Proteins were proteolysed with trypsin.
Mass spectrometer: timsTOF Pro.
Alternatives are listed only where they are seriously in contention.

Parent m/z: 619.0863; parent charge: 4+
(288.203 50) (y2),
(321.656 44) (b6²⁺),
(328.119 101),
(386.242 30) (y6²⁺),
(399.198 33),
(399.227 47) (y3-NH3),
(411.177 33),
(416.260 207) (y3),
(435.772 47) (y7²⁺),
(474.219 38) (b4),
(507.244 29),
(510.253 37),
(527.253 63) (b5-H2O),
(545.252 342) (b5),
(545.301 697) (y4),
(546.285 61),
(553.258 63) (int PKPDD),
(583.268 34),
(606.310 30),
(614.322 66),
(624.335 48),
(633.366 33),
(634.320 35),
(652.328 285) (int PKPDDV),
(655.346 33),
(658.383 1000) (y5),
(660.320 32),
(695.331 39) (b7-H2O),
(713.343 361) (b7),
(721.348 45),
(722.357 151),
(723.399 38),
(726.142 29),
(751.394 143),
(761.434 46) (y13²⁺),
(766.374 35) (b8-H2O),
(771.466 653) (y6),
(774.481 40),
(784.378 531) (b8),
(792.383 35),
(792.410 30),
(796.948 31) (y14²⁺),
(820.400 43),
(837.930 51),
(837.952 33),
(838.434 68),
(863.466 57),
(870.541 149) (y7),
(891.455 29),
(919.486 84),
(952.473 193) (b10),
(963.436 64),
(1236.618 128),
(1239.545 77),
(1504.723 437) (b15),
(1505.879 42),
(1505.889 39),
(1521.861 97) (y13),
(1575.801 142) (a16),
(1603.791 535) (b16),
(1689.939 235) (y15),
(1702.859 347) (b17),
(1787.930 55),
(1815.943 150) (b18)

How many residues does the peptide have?
It has 23 residues.

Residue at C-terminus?
The residue is arginine (R).

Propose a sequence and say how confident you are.
KSEEAPAAPAPKPDDVVLLEQIR
How sure: 99%

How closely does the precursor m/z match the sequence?
theoretical_mz=619.0879; error=-2.5 ppm.

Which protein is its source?
Large-conductance mechanosensitive channel (mscL, B2UQG9), residues 105 to 127.

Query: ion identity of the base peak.
m/z 658.383 is due to y5, that is, the last 5 residues (LEQIR), charge 1+.